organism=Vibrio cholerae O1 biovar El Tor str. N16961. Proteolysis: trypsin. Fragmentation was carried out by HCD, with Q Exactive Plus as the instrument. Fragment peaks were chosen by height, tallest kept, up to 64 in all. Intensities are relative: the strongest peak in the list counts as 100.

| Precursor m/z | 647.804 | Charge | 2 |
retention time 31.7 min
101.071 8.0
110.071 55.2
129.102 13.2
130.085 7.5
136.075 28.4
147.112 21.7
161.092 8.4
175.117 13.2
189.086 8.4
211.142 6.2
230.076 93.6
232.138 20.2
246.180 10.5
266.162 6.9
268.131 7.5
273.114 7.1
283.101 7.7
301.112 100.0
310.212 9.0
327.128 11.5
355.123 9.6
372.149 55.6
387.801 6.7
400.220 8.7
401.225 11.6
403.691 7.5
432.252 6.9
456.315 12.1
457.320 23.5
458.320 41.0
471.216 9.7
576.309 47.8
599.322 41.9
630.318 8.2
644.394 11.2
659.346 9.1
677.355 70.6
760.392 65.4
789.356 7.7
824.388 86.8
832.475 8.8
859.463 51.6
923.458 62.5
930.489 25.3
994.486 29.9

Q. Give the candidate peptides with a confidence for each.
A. DNAAVM[Oxidation]TGSTVGR
Conf.: very high

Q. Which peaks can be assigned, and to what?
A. internal ST-CO = 161.092, y1 = 175.117, internal ST = 189.086, b2 = 230.076, y2 = 232.138, a3 = 273.114, b3-H2O = 283.101, b3 = 301.112, b4-NH3 = 355.123, b4 = 372.149, y8-H2O(2+) = 403.691, y4 = 432.252, b5 = 471.216, y6 = 576.309, y7-H2O = 659.346, y7 = 677.355, y8-CH4SO = 760.392, y8 = 824.388, y9-CH4SO = 859.463, y9 = 923.458, y10-CH4SO = 930.489, y10 = 994.486

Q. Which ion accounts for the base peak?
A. m/z 301.112 is assigned as b3, that is, the first 3 residues (DNA), charge 1+.

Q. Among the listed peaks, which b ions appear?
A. b2, b3, b4 and b5.

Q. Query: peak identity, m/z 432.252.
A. The peak at m/z 432.252 belongs to y4, i.e. the last 4 residues (TVGR), charge 1+.

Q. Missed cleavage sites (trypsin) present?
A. No missed sites.